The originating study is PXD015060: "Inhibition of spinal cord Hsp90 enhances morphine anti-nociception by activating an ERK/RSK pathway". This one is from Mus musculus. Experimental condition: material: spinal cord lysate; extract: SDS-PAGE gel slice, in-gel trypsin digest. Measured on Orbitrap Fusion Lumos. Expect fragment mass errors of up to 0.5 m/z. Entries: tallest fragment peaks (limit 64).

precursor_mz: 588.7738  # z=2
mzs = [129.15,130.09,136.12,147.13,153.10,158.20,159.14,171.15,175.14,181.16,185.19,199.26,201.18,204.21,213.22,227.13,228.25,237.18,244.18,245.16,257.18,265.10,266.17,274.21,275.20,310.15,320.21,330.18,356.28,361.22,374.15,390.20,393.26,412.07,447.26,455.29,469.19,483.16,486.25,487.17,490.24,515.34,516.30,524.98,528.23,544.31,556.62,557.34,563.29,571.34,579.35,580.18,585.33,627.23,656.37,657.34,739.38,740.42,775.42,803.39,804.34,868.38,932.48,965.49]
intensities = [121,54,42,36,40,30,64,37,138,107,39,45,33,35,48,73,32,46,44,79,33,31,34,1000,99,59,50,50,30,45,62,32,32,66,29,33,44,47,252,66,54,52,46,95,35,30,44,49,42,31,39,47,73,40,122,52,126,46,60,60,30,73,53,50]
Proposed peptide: M[+15.9949]PEM[+15.9949]AVPDVR (confidence 99%)
Modified residues: oxidation on M1 and oxidation on M4
Formula: C48H81N13O17S2
Calculated monoisotopic mass: 1175.5315 Da
Share of listed intensity explained: 46%
Taxon: Mus musculus
Precursor neutral mass: 1175.533 Da
Residues the ladder does not order: M1-P2, P7-D8
Explained peaks:
m/z 158.20: y1-NH3
m/z 175.14: y1
m/z 227.13: b2-H2O
m/z 245.16: b2
m/z 257.18: y2-NH3
m/z 274.21: y2
m/z 374.15: b3
m/z 486.25: y4
m/z 487.17: y4+i
m/z 585.33: y5
m/z 656.37: y6
m/z 657.34: y6+i
m/z 803.39: y7
m/z 804.34: y7+i
m/z 932.48: y8